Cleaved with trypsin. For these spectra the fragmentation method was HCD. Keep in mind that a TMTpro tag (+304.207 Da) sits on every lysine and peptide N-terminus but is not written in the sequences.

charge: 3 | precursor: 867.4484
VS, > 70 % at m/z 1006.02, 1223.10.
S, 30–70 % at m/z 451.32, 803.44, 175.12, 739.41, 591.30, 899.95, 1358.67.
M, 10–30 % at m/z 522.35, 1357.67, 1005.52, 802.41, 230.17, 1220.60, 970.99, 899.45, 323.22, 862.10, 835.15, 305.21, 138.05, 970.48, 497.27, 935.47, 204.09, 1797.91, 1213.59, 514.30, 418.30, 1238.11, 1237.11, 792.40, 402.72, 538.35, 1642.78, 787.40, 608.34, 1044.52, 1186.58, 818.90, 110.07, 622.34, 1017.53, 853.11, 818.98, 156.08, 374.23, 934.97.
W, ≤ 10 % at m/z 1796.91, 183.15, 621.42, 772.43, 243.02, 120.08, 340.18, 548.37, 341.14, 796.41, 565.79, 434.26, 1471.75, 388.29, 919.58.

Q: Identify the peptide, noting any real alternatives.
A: GNDGRPTQLPNEVDAAFPLER, probability 99%

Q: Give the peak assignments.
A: 175.12 [y1], 514.30 [y4], 803.44 [y7], 1017.53 [y9], 1357.67 [y12], 1796.91 [y16], 1005.52 [y18²⁺], 591.30 [b3], 402.72 [b5²⁺], 565.79 [b8²⁺], 622.34 [b9²⁺], 792.40 [b12²⁺], 1797.91 [b14], 899.45 [b14²⁺], 934.97 [b15²⁺], 970.48 [b16²⁺], 497.27 [y4-NH3], 787.40 [b5-NH3], 340.18 [PLE internal], 341.14 [PNE internal], 120.08 [immonium F], 305.21 [whole tag], 899.95 [b14²⁺ 13C], 935.47 [b15²⁺ 13C], 970.99 [b16²⁺ 13C], 1358.67 [y12 13C]

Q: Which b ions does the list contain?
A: b3, b5, b8, b9, b12, b14, b15 and b16.

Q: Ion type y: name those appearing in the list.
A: y1, y4, y7, y9, y12, y16 and y18.

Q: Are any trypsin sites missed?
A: There are none.